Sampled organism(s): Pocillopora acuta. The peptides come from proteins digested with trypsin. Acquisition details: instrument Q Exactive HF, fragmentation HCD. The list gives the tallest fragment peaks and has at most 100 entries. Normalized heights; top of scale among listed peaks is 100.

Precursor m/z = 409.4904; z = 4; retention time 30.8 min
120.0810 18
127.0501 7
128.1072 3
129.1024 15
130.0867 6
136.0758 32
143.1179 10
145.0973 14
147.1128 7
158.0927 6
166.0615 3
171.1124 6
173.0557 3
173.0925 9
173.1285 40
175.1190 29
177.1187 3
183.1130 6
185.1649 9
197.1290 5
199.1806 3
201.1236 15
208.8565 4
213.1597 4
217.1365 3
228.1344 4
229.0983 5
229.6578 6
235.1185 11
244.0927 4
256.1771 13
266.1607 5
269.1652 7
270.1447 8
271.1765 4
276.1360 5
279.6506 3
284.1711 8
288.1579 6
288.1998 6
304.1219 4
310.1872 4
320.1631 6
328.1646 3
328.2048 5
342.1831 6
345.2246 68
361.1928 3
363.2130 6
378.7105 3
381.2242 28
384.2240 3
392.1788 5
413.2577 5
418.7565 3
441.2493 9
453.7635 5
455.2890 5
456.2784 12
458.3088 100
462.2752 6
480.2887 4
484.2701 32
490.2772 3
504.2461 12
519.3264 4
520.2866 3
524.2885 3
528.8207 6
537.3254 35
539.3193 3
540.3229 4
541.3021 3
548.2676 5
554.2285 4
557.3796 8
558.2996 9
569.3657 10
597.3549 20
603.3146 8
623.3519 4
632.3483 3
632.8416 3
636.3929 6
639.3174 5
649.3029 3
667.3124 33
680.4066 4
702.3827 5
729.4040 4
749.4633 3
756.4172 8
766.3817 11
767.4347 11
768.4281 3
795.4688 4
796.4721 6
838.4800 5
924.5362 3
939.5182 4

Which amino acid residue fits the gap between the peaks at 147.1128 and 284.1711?
A difference of 137.0583 is observed; it matches histidine (H), residue mass 137.0589.

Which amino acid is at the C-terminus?
That is lysine (K).

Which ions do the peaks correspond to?
484.2701 (b4+); 381.2242 (y3+); 597.3549 (b5+); 120.0810 (b2-NH3++); 129.1024 (y1-H2O+); 256.1771 (b2+); 456.2784 (a4+); 767.4347 (y7+); 284.1711 (y2+); 147.1128 (y1+); 363.2130 (y3-H2O+); 130.0867 (y1-NH3+); 838.4800 (y8+); 266.1607 (y2-H2O+); 939.5182 (y9+); 680.4066 (y6+); 480.2887 (y4+); 177.1187 (b3++); 384.2240 (y7++)

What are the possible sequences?
RVPMIVTASSLVPHK 0.99
Likely co-fragmented peptide: M[Oxidation]KLDYVLGLR, 3+, precursor 408.57. Ions: 175.1190 (y1+); 276.1360 (b2+); 345.2246 (y3+); 458.3088 (y4+); 504.2461 (b4+); 557.3796 (y5+); 667.3124 (b5+); 766.3817 (b6+)